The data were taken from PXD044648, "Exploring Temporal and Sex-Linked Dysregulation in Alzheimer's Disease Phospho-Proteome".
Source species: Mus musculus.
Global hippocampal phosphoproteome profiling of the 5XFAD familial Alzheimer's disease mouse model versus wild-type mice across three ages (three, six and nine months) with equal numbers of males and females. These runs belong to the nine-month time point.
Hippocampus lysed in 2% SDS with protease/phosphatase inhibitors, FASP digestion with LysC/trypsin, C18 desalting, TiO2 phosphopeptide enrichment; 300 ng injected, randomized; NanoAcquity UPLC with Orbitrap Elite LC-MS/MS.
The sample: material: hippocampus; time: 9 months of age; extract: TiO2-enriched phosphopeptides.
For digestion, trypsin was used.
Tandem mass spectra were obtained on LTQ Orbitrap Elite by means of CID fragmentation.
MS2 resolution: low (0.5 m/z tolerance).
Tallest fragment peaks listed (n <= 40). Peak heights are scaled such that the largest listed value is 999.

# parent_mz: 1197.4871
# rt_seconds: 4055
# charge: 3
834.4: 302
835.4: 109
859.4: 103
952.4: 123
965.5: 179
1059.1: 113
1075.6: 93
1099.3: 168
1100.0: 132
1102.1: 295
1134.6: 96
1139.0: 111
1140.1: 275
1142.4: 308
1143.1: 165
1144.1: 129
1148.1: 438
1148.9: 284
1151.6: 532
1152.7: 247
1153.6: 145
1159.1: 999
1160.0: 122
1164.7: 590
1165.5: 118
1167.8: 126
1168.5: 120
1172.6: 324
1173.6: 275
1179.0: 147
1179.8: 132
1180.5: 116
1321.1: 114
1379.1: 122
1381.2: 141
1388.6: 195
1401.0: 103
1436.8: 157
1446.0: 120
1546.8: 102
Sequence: GPSSQEDESGGLEDSPDRGAC(+57.02)ST(+79.97)PEMPQFESVK (toss-up, 50%) / GPSSQEDESGGLEDSPDRGAC(+57.02)S(+79.97)TPEMPQFESVK (long shot, 25%) / GPSSQEDESGGLEDS(+79.97)PDRGAC(+57.02)STPEMPQFESVK (long shot, 10%)
Localization is not certain.
Protein: Band 4.1-like protein 1 (Epb41l1, Q9Z2H5)
Location: 663-695
Assignments, assuming the first:
1164.7 precursor-H3PO4³⁺
1151.6 b23-H3PO4²⁺
834.4 y7
1102.1 y19²⁺
1388.6 b14
965.5 y8
1381.2 y25²⁺
952.4 y16²⁺
1379.1 b26²⁺
1446.0 y26²⁺
835.4 y7 iso1